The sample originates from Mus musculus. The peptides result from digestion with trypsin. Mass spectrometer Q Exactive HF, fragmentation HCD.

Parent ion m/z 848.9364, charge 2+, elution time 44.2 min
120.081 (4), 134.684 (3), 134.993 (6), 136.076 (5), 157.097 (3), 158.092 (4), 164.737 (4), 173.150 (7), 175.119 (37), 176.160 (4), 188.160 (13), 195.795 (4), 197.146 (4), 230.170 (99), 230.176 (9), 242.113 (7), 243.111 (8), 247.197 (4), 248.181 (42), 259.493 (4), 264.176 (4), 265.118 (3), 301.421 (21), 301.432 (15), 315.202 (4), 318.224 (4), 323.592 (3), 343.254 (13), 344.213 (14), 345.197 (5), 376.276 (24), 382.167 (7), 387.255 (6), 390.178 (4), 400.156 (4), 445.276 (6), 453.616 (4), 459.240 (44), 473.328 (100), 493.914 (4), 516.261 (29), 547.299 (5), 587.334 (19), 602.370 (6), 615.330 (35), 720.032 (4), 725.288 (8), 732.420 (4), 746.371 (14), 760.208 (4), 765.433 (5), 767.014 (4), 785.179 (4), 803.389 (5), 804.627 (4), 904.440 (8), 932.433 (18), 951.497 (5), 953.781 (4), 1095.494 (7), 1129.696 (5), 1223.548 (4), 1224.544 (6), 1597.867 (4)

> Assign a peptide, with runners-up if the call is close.
(+229.16)-NDGVMGEYEPK(+229.16)
Est. probability: 99%

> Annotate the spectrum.
imm(Y) 136.08
internal-GV 157.10
tag ion 230.17
b1 344.21
y1 376.28
b2 459.24
y2 473.33
b3 516.26
a4 587.33
y3 602.37
b4 615.33
b5 746.37
y4 765.43
b6 803.39
a7 904.44
b7 932.43
y6 951.50
b8 1095.49
b9 1224.54

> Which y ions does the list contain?
y1, y2, y3, y4 and y6.

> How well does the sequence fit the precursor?
The theoretical value, m/z 848.9345, yields a relative error of +2.3 ppm.